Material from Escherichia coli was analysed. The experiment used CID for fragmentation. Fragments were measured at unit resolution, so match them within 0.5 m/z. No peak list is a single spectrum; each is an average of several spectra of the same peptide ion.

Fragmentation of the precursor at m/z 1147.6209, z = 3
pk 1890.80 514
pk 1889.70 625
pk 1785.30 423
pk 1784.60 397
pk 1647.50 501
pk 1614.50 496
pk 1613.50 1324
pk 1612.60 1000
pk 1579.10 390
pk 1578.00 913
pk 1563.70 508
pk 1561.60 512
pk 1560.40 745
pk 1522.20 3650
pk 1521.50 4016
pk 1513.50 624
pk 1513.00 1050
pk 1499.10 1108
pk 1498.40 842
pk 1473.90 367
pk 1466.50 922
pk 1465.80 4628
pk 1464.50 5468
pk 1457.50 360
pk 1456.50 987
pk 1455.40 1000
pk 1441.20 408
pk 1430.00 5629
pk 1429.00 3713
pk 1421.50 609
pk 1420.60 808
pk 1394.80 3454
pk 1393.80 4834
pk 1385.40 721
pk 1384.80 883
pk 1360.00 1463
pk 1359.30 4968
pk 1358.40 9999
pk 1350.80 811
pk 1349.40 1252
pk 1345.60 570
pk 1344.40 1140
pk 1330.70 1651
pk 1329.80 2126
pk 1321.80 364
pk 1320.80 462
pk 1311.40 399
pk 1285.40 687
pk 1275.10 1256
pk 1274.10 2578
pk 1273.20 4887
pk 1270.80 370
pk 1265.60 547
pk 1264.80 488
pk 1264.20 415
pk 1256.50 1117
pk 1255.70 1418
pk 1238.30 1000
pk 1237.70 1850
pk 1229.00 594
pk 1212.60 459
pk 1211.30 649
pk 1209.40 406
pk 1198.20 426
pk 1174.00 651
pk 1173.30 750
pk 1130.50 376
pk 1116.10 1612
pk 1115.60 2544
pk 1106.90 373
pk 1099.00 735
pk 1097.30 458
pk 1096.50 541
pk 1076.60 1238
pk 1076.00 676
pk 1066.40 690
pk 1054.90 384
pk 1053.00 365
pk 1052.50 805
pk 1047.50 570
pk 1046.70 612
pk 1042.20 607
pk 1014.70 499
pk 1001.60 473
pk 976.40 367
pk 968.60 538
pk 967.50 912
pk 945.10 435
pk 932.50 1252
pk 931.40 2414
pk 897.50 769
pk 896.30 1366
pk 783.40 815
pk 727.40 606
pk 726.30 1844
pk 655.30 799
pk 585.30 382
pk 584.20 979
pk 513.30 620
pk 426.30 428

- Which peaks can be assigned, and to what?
  931.40  y8
1344.40  y12
1889.70  y17
1115.60  y20++ +VKI
1173.30  y21++ +D
1237.70  y22++ +E
1273.20  y23++ +A
1329.80  y24++ +I
1358.40  y25++ +G
1393.80  y26++ +A
1429.00  y27++ +A
1464.50  y28++ +A
1521.50  y29++ +L
1578.00  y30++ +I
1052.50  y30+++
1613.50  y31++ +A
513.30  b5
584.20  b6 +A
655.30  b7 +A
726.30  b8 +A
783.40  b9 +G
896.30  b10 +I
967.50  b11 +A
1096.50  b12 +E
1198.20  b24++
1255.70  b25++ +D
1498.40  b29++
1612.60  b31++ +EV
1384.80  y26-H2O++
585.30  b6 isotope
727.40  b8 isotope
932.50  y8 isotope
968.60  b11 isotope
1097.30  b12 isotope
1345.60  y12 isotope
1890.80  y17 isotope

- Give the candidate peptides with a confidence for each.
  SKAILAAAGIAEDVKISELSEGQIDTLRDEVAK, probability 0.99